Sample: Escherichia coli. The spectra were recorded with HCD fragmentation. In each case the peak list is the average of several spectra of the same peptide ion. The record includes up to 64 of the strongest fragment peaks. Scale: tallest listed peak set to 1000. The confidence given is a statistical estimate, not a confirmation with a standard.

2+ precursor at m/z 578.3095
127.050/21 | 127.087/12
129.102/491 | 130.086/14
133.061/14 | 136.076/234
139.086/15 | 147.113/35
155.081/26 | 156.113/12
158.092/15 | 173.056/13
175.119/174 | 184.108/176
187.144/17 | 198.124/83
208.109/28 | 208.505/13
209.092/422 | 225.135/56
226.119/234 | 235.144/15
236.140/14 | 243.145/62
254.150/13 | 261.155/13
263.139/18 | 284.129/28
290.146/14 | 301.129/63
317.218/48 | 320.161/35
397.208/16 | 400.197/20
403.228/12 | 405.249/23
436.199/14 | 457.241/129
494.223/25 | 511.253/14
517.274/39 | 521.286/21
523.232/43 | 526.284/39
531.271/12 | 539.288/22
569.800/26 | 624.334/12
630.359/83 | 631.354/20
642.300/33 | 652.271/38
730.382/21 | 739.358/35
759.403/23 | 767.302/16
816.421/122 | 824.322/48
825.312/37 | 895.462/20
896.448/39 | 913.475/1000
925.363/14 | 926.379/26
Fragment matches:
175.119: y1 +R
290.146: y2 +D
403.228: y3 +I
517.274: y4 +N
630.359: y5 +L
759.403: y6 +E
816.421: y7 +G
913.475: y8 +P
457.241: y8 2+
521.286: y9 2+ +K
243.145: b2 +NK
158.092: y1-NH3
400.197: y7-NH3 2+
895.462: y8-H2O
896.448: y8-NH3
225.135: b2-H2O
226.119: b2-NH3
569.800: precursor-NH3 2+
127.087: int. PG-CO
155.081: int. PG
284.129: int. PGE
397.208: int. PGEL
511.253: int. PGELN
624.334: int. PGELNI
631.354: y5 isotope
Assignment: NKPGELNIDR - 0.99
Modifications: none
Elemental formula: C48H82N16O17
Calculated monoisotopic mass: 1154.6044 Da
Share of listed intensity explained: 50%
Bond coverage: 9 of 9
Order not fixed by the main ion series: none